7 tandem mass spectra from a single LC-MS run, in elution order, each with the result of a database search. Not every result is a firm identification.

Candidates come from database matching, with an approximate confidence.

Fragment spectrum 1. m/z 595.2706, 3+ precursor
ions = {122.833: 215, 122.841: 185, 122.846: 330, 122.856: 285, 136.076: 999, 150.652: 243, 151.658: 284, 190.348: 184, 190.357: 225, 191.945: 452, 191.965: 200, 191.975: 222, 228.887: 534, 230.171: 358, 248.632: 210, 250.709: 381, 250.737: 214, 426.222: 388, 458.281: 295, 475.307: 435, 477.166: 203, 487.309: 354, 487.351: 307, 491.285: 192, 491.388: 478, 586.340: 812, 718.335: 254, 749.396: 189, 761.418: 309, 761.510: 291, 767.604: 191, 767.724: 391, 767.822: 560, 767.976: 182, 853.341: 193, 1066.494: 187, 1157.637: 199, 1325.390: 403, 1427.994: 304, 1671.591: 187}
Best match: (tmt)-DLQYSDDYEHNR [very weak, 30%]
Ions assigned:
- imm. Y, 136.076
- b3, 586.340
- y3, 426.222
- cleaved tag, 230.171
- b2, 458.281
- y5, 718.335
- b4, 749.396
- b7, 1066.494

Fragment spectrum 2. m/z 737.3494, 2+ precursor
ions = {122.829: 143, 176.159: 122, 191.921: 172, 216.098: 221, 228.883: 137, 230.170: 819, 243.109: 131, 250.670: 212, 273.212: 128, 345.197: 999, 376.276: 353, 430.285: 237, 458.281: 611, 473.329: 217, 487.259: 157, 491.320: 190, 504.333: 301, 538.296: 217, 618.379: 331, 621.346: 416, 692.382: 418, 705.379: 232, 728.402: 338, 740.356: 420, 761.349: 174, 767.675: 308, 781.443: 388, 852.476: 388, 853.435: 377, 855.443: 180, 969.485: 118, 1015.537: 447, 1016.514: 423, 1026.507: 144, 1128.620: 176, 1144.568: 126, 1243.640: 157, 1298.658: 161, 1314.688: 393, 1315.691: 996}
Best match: NTNQYISDLSYR [strong, 90%]
Ions assigned:
- y8, 1016.514
- y6, 740.356
- y7, 853.435
- b2, 216.098
- y4, 538.296
- y9, 1144.568

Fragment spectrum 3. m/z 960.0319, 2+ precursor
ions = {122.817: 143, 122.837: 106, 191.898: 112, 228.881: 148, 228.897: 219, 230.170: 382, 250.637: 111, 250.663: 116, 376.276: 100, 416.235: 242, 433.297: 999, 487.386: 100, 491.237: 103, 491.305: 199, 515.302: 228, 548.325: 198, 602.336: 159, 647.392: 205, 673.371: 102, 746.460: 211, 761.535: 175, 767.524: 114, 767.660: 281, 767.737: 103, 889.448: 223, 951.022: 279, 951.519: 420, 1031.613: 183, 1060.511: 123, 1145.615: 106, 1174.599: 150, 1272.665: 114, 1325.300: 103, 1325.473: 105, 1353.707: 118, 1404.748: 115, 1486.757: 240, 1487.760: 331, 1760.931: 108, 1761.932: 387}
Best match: (tmt)-GEVSATDNGIVVDGK(tmt) [very strong, 99%]
Ions assigned:
- y2, 433.297
- parent-NH3(2+), 951.519
- cleaved tag, 230.170
- b13 isotope, 1487.760
- parent-H2O(2+), 951.022
- b2, 416.235
- b13, 1486.757
- b3, 515.302
- b7, 889.448
- y5, 746.460
- y4, 647.392
- y3, 548.325
- b4, 602.336
- b9, 1060.511
- y12, 1404.748
- b11, 1272.665
- b5, 673.371
- y1, 376.276

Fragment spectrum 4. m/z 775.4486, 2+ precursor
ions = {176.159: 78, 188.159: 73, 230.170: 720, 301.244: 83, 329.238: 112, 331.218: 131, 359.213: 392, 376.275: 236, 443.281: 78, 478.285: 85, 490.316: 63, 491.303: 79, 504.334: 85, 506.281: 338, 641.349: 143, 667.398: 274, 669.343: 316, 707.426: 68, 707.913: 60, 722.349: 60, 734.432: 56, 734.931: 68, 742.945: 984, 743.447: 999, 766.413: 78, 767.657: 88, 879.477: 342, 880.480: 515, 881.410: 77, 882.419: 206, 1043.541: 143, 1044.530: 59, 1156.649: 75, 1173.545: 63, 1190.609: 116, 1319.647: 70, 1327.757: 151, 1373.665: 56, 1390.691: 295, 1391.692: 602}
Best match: (tmt)-VNLM(ox)NELNK(tmt) isolated at M+1 [weak, 50%]
Ions assigned:
- parent-CH4SO(2+) isotope, 743.447
- parent-CH4SO(2+), 742.945
- cleaved tag, 230.170
- y1, 376.275
- b1, 329.238
- a1, 301.244
- b2, 443.281
- y8-CH4SO, 1156.649
- y2, 490.316

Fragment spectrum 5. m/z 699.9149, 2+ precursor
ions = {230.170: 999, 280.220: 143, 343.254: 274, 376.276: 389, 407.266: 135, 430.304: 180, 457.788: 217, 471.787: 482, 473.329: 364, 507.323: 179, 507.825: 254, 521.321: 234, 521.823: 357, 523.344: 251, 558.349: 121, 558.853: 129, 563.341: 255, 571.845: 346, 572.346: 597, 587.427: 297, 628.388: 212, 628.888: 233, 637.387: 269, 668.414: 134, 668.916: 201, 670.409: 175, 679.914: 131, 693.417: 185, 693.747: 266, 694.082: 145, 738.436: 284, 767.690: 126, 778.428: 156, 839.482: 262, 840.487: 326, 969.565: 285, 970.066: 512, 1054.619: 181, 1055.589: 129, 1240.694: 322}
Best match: (tmt)-LYSANFPK(tmt) isolated at M+1 [moderate, 70%]
Ions assigned:
- cleaved tag, 230.170
- y1, 376.276
- y2, 473.329
- b1, 343.254
- b5, 778.428

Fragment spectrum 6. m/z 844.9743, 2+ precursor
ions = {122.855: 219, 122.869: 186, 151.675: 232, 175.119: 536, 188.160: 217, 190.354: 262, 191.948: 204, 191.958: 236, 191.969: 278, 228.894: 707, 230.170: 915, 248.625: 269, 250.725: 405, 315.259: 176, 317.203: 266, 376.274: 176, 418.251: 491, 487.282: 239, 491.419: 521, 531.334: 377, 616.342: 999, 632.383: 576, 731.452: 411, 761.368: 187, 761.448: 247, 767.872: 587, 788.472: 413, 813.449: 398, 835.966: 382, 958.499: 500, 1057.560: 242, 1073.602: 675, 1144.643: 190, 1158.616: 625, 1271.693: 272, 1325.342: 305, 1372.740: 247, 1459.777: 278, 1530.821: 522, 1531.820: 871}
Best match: (tmt)-STITVGLGDALQQ(deam)R [moderate, 65%] or (tmt)-STITVGLGDALQ(deam)QR [very weak, 35%]
Same sequence; the site is what is uncertain.
Ions assigned, assuming the first:
- y5, 616.342
- cleaved tag, 230.170
- b9, 1073.602
- y11, 1158.616
- b4, 632.383
- y1, 175.119
- y9, 958.499
- b2, 418.251
- b6, 788.472
- b5, 731.452
- parent-H2O(2+), 835.966
- b3, 531.334
- y12, 1271.693
- b1, 317.203
- y13, 1372.740
- y10, 1057.560
- b10, 1144.643

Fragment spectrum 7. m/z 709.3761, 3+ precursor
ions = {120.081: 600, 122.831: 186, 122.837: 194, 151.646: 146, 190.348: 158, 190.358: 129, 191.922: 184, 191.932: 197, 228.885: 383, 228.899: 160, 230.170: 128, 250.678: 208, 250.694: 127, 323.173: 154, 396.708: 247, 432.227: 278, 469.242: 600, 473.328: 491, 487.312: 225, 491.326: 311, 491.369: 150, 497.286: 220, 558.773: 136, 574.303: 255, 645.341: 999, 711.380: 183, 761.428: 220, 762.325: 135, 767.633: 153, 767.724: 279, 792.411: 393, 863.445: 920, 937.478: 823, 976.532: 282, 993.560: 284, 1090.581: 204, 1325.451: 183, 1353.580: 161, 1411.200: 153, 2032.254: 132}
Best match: (tmt)-DSAAAFALNVPEVDPK(tmt), carrying an aluminium ion in place of three protons (+23.958 Da) at an undetermined site [strong, 90%]
Ions assigned:
- b5, 645.341
- b7, 863.445
- y6, 937.478
- imm. F, 120.081
- y6(2+), 469.242
- y2, 473.328
- b6, 792.411
- b8, 976.532
- b2, 432.227
- b4, 574.303
- b9, 1090.581
- y4, 711.380
- cleaved tag, 230.170

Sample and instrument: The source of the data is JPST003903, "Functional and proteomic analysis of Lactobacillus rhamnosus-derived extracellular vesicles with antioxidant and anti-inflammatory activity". Species sampled: Lacticaseibacillus rhamnosus. Sample details: strain: BS-Pro-8 (KCTC 15876BP); material: bacterial vesicles (extracellular vesicles and cell-derived vesicles, pooled); method: TMT 6-plex, nano-LC C18, Orbitrap Exploris 480; tmt channels: extracellular vesicles and cell-derived vesicles. The peptides come from proteins digested with trypsin. Acquired with HCD fragmentation.